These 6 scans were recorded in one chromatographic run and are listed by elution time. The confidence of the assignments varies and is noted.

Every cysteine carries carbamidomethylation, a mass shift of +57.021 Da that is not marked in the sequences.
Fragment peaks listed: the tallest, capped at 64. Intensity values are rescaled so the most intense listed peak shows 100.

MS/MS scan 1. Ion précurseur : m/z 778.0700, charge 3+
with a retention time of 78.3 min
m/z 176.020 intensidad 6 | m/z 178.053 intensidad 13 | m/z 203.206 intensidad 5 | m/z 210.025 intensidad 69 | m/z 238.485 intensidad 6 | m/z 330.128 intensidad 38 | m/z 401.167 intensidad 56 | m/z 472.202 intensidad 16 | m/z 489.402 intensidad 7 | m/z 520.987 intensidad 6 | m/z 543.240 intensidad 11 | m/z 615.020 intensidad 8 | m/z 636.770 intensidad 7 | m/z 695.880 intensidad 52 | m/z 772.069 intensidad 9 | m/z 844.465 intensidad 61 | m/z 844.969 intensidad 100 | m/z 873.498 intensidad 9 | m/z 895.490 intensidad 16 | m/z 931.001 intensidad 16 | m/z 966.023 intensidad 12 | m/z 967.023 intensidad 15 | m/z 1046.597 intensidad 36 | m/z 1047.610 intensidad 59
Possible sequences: no reliable match

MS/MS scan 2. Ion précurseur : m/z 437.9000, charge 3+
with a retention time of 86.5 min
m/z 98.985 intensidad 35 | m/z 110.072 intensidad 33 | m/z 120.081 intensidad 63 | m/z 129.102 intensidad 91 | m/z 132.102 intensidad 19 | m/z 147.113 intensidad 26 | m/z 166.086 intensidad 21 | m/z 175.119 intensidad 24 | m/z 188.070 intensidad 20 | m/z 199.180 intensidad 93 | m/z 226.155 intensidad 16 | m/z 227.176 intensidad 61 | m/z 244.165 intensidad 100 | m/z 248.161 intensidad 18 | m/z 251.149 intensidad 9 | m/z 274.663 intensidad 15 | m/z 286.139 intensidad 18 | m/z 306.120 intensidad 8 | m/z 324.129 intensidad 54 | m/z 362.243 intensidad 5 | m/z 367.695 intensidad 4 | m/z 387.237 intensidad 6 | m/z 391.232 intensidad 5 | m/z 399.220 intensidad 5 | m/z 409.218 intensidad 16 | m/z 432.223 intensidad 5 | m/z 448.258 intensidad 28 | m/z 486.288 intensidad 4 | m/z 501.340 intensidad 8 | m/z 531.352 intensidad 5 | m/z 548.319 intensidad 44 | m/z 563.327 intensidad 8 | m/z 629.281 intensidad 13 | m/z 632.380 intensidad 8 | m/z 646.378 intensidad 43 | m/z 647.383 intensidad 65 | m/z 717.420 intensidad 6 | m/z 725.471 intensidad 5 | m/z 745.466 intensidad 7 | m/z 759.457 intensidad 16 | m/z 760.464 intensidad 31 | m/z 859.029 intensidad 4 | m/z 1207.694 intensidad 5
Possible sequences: unassigned

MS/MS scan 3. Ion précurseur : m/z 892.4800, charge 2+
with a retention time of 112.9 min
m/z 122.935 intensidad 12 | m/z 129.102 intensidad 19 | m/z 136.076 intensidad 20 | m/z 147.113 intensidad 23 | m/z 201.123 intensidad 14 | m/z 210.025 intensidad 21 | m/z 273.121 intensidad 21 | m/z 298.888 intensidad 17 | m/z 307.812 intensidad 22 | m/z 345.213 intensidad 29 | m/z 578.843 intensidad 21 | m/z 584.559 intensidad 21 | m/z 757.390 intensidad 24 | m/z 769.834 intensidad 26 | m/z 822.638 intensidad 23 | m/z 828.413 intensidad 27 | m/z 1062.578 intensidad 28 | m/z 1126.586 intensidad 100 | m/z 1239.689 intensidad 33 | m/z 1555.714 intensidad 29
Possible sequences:
1. ITTTQLGQLAGVQYYK | fairly high
Fragment ions: y1-H2O (129.102) | immonium Y (136.076) | y1 (147.113) | y6 (757.390) | y7 (828.413) | y10 (1126.586) | y11 (1239.689)

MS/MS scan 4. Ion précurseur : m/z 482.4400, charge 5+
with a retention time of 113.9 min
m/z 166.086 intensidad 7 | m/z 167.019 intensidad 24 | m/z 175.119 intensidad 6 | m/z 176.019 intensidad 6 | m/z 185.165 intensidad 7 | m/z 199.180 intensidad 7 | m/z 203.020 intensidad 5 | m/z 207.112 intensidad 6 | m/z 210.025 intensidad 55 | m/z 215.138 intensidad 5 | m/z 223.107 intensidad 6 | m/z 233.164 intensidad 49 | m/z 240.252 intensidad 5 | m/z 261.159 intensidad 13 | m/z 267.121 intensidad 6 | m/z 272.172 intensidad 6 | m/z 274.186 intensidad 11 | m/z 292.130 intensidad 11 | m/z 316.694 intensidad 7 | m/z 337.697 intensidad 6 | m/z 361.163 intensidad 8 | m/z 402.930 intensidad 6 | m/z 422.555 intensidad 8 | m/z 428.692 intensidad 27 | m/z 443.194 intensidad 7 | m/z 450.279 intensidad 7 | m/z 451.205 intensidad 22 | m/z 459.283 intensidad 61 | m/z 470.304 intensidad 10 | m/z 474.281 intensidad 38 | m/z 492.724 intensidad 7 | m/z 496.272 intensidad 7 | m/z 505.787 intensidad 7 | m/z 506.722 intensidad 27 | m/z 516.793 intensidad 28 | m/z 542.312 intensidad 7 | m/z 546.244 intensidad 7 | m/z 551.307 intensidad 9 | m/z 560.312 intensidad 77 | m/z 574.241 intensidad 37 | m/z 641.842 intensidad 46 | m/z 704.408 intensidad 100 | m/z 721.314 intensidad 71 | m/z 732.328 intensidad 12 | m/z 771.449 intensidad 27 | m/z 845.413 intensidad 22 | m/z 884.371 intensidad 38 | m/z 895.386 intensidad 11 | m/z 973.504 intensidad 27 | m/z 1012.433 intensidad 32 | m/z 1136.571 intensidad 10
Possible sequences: no confident match

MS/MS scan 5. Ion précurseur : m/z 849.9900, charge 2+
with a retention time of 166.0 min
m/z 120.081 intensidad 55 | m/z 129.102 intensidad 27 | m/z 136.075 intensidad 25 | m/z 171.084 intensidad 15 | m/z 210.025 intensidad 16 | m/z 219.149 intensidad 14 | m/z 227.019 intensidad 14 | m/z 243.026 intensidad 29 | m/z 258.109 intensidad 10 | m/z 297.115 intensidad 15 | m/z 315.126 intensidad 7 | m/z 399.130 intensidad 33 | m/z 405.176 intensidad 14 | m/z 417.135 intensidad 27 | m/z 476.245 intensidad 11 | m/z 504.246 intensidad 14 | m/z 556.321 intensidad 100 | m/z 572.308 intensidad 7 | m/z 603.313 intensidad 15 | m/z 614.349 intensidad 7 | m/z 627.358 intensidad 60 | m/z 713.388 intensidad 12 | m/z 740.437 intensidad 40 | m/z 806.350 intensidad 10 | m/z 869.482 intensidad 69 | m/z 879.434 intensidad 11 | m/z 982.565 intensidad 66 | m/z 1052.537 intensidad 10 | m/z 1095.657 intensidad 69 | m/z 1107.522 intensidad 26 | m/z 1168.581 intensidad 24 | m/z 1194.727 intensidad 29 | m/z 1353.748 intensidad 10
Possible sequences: no confident match

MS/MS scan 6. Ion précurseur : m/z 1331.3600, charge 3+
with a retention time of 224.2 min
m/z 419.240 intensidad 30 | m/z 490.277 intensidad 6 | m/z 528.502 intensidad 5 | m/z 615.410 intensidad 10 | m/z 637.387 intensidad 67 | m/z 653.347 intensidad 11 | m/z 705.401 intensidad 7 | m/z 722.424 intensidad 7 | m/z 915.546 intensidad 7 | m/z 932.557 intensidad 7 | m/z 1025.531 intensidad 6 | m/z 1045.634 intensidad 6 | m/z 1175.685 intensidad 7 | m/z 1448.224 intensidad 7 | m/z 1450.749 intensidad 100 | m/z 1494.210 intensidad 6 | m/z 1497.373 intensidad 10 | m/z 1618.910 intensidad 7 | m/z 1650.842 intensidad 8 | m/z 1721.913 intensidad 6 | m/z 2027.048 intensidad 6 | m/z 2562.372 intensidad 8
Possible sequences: no peptide assigned

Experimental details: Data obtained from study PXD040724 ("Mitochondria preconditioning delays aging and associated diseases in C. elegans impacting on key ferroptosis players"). Sample organism: Caenorhabditis elegans. Sample conditions: material: whole worms; extract: tryptic digest of worm lysate. For digestion, trypsin was used. Acquisition instrument: Q Exactive.